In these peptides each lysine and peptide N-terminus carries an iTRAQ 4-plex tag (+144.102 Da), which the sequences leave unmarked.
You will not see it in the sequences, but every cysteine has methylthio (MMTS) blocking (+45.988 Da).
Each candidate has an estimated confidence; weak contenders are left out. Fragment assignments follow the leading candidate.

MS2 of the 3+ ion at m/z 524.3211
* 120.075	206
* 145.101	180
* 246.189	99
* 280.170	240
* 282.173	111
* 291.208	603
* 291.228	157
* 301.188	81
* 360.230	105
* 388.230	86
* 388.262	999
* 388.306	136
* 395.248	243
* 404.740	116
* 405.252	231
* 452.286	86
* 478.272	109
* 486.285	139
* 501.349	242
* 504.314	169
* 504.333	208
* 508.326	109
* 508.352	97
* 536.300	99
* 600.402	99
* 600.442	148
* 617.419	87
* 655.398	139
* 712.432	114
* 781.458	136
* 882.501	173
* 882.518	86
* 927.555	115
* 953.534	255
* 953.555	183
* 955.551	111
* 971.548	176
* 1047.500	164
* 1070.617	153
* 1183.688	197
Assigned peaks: [(388.262, "y2"), (501.349, "y3"), (282.173, "b1"), (395.248, "b2"), (655.398, "b4"), (712.432, "b5"), (971.548, "b8"), (1070.617, "b9"), (1183.688, "b10"), (781.458, "b6-H2O"), (882.501, "b7-H2O"), (953.534, "b8-H2O")]
First choice: HILFGSTAVLPK, probability 99%
Mods: only the fixed ones; Calculated mass: 1569.9486 Da; Precursor mass error: -4.6 ppm; Bond coverage: 7 of 11; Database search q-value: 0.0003; Stretches of unproven order: L3-F4, S6-A8, P11-K12

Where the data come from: In terms of species, the sample is from Arabidopsis thaliana. Conditions of this sample: material: root; fraction: SCX fraction 48. The digestion used trypsin. Mass spectrometer: TripleTOF 5600.